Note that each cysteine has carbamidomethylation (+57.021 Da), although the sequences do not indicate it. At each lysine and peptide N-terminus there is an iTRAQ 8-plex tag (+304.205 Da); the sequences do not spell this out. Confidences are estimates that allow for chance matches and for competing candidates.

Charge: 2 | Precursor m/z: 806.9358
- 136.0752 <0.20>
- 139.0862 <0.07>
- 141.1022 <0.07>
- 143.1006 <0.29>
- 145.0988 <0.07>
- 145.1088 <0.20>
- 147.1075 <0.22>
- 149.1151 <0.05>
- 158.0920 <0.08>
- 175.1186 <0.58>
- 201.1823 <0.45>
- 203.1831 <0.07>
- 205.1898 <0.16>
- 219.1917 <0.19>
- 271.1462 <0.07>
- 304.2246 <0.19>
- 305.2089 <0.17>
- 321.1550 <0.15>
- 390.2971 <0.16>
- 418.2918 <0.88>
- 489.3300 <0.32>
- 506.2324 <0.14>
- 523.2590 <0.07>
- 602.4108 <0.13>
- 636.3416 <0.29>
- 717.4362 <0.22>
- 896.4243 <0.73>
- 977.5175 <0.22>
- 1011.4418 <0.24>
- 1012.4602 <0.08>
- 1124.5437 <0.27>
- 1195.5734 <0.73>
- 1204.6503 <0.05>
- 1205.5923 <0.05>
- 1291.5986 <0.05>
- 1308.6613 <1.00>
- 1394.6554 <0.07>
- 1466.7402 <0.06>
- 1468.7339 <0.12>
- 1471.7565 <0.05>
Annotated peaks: b1 at 418.2918, y10 at 1195.5734, y7 at 896.4243, y1 at 175.1186, b2 at 489.3300, y5 at 636.3416, y9 at 1124.5437, y8 at 1011.4418, b6 at 977.5175, b4 at 717.4362, imm. Y at 136.0752, intact tag at 305.2089, a1 at 390.2971, y2-NH3 at 321.1550, y8^2 at 506.2324, b3 at 602.4108, y1-NH3 at 158.0920, y4 at 523.2590, b8 at 1204.6503
Proposed peptides: {"LALDMEINAYR": "99%"}
PTMs: only the fixed ones; Elemental formula: C64[13C]7H117N18[15N]O21S; Theoretical neutral mass: 1611.8597 Da; Share of listed intensity explained: 61%; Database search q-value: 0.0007; Measured neutral mass: 1611.857 Da; Order not shown by the fragments: M5-E6, A9-Y10

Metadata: Protein cleavage by trypsin. The data come from Q Exactive.